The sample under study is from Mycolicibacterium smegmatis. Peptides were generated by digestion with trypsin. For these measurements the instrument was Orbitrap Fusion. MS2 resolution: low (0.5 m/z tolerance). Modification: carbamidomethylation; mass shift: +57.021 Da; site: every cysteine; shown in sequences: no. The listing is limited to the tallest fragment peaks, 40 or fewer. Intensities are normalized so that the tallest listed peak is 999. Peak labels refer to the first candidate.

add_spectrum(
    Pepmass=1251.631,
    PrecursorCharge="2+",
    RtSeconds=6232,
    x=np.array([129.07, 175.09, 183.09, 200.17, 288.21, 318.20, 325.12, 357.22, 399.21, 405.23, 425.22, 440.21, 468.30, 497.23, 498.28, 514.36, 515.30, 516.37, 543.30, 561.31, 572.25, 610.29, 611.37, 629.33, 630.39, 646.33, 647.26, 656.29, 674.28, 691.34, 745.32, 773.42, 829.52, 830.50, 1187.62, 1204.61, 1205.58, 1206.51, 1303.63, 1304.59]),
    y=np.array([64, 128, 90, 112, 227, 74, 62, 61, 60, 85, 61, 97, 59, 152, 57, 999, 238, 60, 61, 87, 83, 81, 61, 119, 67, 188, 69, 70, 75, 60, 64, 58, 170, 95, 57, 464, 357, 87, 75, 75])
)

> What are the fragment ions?
175.09 (y1); 288.21 (y2); 514.36 (y4); 629.33 (y5); 829.52 (y7); 1204.61 (y10); 1303.63 (y11); 129.07 (b2); 357.22 (b4); 561.31 (b6); 674.28 (b7); 773.42 (b8); 399.21 (y3-H2O); 497.23 (y4-NH3); 543.30 (b6-H2O); 656.29 (b7-H2O); 646.33 (a7); 745.32 (a8); 498.28 (y4-NH3 iso1); 515.30 (y4 iso1); 830.50 (y7 iso1); 1205.58 (y10 iso1); 1304.59 (y11 iso1)

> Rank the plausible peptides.
AGLDM(ox)GIVNAGALVPYDSIDPELR (prob. 0.99)

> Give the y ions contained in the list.
y1, y2, y4, y5, y7, y10 and y11.

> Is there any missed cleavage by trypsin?
No site was missed.

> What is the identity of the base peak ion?
m/z 514.36 is assigned as y4, that is, the last 4 residues (PELR), charge 1+.

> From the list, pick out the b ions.
b2, b4, b6, b7 and b8.